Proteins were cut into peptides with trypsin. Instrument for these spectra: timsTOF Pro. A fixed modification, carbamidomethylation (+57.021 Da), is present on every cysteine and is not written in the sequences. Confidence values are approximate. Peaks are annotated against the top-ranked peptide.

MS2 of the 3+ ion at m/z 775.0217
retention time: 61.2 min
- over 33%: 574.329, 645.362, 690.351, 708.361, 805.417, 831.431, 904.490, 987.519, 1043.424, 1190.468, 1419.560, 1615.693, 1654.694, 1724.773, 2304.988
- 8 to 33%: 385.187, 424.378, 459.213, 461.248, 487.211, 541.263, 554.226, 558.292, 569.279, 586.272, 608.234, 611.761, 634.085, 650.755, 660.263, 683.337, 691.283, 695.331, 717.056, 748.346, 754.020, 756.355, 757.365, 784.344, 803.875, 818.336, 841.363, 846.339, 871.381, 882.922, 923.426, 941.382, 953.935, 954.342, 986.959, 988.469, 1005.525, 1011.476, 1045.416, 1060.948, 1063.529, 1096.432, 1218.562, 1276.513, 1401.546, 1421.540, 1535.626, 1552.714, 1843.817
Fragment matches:
- 756.36: y6
- 871.38: y7 +D
- 1043.42: y9 +GD
- 1190.47: y10 +M[Oxidation]
- 1419.56: y12 +TQ
- 1615.69: y14 +PV
- 708.36: b6
- 805.42: b7 +P
- 904.49: b8 +V
- 1005.53: b9 +T
- 784.34: b14^2+
- 650.76: y11-18^2+
- 1401.55: y12-18
- 690.35: b6-18
- 987.52: b9-18
- 558.29: b10-18^2+
- 1843.82: b16-18
- 986.96: b17-18^2+
Proposed peptides:
  EQHVTIPVTQM[Oxidation]GDDFFEEGK [90%]
PTMs: oxidation on M11
Chemical formula: C101H151N25O36S
Precursor mass error: -1.8 ppm
Bonds covered: 8 of 19
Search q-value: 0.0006
Order not shown by the fragments: E1-I6, G12-D13, F15-K20